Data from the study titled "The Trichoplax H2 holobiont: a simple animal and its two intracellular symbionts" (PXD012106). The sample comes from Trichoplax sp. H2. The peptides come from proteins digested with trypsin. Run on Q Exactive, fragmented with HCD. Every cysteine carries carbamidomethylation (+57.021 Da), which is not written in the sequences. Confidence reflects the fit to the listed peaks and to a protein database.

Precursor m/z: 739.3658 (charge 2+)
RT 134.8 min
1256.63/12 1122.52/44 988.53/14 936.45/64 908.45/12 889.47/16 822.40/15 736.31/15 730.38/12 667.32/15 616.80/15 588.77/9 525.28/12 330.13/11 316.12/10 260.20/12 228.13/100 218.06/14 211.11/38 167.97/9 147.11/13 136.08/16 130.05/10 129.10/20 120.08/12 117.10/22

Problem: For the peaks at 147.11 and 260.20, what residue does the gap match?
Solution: The observed gap, 113.09, agrees with the residue mass of leucine or isoleucine (L/I), 113.08.

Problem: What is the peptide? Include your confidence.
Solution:
1. VQQSVNFDNADLK	0.99

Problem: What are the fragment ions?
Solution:
- y1, 147.11
- y2, 260.20
- y7, 822.40
- y8, 936.45
- y10, 1122.52
- b2, 228.13
- y1-H2O, 129.10
- y11-H2O++, 616.80
- b2-NH3, 211.11
- immonium F, 120.08

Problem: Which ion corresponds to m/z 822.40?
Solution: mz=822.40; ion=y7; description=the last 7 residues (FDNADLK), charge 1+

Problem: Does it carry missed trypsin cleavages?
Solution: The peptide contains none.

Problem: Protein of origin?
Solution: Uncharacterized protein (TRIADDRAFT_57796, B3S1E0, Trichoplax adhaerens), residues 341 to 353.

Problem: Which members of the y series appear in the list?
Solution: y1, y2, y7, y8 and y10.